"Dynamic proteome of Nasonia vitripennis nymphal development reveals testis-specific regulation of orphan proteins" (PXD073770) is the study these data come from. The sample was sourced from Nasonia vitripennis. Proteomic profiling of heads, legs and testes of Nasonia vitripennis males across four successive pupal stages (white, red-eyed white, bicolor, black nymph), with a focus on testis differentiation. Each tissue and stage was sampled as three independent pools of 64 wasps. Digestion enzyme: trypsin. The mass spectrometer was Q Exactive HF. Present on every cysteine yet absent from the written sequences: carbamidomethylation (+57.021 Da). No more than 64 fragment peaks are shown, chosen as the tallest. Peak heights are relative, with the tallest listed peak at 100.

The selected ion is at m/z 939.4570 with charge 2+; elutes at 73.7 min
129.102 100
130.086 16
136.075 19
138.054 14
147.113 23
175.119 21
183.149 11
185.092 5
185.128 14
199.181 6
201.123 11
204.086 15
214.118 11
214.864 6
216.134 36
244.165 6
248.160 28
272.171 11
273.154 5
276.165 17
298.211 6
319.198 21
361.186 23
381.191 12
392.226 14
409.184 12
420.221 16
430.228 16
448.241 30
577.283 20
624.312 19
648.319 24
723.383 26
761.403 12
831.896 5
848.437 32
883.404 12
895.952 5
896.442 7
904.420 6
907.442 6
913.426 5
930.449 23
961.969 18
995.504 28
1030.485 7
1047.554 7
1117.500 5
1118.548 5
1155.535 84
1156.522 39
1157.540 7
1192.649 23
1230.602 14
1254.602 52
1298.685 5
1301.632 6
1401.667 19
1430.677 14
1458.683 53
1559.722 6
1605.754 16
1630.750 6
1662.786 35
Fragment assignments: {"y1-H2O+": 129.102, "y1-NH3+": 130.086, "y1+": 147.113, "LA internal": 185.128, "SL internal": 201.123, "b2+": 216.134, "y2+": 248.160, "b3+": 273.154, "y3+": 319.198, "a4+": 392.226, "GFGF internal": 409.184, "b4+": 420.221, "y4-H2O+": 430.228, "y4+": 448.241, "y5+": 577.283, "b6+": 624.312, "y6+": 648.319, "b7+": 723.383, "y7+": 761.403, "y15++": 831.896, "y8+": 848.437, "b8+": 883.404, "y16++": 895.952, "parent-H2O++": 930.449, "y9+": 995.504, "b9+": 1030.485, "b10+": 1117.500, "y10+": 1155.535, "b11+": 1230.602, "y11+": 1254.602, "b12+": 1301.632, "y12+": 1401.667, "b13+": 1430.677, "y13+": 1458.683, "b14+": 1559.722, "y14+": 1605.754, "b15+": 1630.750, "y15+": 1662.786}
Proposed peptide: SKGFGFVCFSLAEEATK, probability 99%
Mass error: -1.9 ppm
Explained intensity: 74%
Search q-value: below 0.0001
Order not fixed by the main ion series: none